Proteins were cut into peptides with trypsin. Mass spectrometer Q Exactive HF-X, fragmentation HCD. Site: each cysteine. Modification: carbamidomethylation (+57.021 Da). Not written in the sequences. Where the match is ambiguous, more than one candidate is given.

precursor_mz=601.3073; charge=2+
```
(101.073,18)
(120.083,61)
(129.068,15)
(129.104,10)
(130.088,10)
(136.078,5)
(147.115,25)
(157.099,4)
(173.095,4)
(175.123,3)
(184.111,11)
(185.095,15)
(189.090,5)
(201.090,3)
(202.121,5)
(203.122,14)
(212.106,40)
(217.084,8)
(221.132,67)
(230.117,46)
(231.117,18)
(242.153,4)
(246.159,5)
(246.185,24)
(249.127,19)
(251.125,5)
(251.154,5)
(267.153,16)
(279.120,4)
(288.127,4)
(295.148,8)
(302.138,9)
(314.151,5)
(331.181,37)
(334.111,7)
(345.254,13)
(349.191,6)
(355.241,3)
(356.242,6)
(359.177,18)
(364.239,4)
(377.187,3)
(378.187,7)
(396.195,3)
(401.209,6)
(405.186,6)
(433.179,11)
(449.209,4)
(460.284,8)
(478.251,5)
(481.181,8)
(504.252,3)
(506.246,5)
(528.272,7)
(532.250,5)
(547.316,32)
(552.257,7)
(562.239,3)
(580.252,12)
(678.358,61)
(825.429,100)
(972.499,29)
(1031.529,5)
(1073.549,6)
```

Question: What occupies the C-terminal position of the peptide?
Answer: Lysine, K.

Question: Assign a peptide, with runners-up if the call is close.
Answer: GATFFMSDVVK (confidence 99%)

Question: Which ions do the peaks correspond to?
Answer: 101.073 a2; 120.083 immonium F; 129.068 b2; 129.104 y1-H2O; 130.088 y1-NH3; 147.115 y1; 173.095 internal-AT; 202.121 a3; 212.106 b3-H2O; 221.132 internal-TF-CO; 230.117 b3; 231.117 internal-TF-H2O; 246.185 y2; 249.127 internal-TF; 251.125 internal-FM-CO; 267.153 internal-FF-CO; 279.120 internal-FM; 295.148 internal-FF; 302.138 internal-SDV; 334.111 internal-MSD; 345.254 y3; 349.191 a4; 359.177 b4-H2O; 377.187 b4; 378.187 internal-TFF-H2O; 396.195 internal-TFF; 401.209 internal-SDVV; 433.179 internal-MSDV; 460.284 y4; 481.181 internal-FMSD; 506.246 b5-H2O; 528.272 y9-H2O^2; 547.316 y5; 678.358 y6; 825.429 y7; 972.499 y8; 1073.549 y9

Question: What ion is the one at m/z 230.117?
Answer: m/z 230.117: b3, the first 3 residues (GAT), charge 1+.

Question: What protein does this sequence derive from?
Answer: Hypoxanthine phosphoribosyltransferase (hpt, A0A2R8A3C1, Carnobacterium divergens), residues 43 to 53.

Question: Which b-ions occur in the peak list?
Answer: b2, b3 and b4.

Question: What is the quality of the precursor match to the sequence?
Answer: Referenced to the computed m/z of 601.2997, the error is +12.6 ppm.